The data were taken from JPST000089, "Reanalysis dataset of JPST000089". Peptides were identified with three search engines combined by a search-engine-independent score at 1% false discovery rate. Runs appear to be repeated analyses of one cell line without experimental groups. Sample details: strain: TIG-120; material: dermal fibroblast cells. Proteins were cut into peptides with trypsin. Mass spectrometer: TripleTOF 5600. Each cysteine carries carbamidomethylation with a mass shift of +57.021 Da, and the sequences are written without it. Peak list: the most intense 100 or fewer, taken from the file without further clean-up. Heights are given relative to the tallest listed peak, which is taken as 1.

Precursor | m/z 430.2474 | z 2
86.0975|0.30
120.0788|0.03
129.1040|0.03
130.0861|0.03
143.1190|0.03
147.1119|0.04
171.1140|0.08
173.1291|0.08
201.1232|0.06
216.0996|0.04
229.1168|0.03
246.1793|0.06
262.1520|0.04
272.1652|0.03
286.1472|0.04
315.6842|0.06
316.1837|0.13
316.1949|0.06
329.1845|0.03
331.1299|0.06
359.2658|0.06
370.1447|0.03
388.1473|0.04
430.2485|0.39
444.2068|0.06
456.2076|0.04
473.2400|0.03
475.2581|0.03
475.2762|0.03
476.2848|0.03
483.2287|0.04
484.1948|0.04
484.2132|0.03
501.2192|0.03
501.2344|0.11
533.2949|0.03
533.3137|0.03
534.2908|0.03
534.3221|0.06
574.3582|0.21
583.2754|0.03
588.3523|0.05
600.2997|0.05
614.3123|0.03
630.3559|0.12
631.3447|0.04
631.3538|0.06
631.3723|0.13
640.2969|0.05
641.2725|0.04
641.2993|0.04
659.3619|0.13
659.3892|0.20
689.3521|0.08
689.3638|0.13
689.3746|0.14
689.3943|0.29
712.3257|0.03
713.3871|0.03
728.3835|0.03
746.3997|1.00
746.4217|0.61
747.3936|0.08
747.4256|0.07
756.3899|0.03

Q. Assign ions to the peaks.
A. 147.11 = y1, 246.18 = y2, 359.27 = y3, 574.36 = y5, 689.37 = y6, 746.40 = y7, 171.11 = b2, 501.23 = b5, 614.31 = b6, 713.39 = b7, 130.09 = y1-NH3, 728.38 = y7-H2O, 483.23 = b5-H2O, 484.19 = b5-NH3, 143.12 = a2, 430.25 = parent++, 216.10 = int(SQ), 329.18 = int(SQL), 388.15 = int(GDSQ), 444.21 = int(DSQL), 86.10 = immonium L/I

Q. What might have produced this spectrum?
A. {"LGDSQLVK": 0.99}

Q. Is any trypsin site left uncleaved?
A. No site was missed.

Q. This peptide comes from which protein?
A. DNA damage-binding protein 1 (DDB1, Q16531), residues 328 to 335.

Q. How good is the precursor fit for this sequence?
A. Referenced to the computed m/z of 430.2478, the error is -1.0 ppm.